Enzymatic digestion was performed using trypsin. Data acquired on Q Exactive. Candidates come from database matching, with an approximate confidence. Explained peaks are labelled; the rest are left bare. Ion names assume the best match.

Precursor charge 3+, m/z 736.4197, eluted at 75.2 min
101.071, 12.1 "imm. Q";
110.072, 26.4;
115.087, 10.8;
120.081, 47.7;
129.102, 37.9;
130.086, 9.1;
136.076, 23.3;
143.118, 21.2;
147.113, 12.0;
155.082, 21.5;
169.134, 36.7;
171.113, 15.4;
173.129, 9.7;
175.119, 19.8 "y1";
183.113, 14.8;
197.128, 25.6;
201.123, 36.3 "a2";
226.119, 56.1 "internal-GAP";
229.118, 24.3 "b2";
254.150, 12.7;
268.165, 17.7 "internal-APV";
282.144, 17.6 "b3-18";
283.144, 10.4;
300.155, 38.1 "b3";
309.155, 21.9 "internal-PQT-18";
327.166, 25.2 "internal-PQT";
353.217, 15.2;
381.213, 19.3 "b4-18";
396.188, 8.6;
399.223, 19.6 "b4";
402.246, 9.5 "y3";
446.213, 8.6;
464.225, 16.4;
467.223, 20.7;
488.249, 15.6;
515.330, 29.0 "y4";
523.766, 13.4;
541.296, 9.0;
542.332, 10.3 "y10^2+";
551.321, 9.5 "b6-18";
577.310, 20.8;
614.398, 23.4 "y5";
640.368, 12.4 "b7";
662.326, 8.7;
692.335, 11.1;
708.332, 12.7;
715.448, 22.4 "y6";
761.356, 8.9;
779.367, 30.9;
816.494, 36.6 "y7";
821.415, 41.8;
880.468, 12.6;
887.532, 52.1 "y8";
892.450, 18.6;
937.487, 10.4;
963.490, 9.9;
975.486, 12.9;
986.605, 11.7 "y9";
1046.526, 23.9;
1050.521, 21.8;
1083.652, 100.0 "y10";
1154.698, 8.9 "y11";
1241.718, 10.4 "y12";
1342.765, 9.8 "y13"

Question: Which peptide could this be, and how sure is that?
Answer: EVAVLGAPQTSAPVATTVINIR 99%

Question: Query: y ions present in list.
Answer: y1, y3, y4, y5, y6, y7, y8, y9, y10, y11, y12 and y13.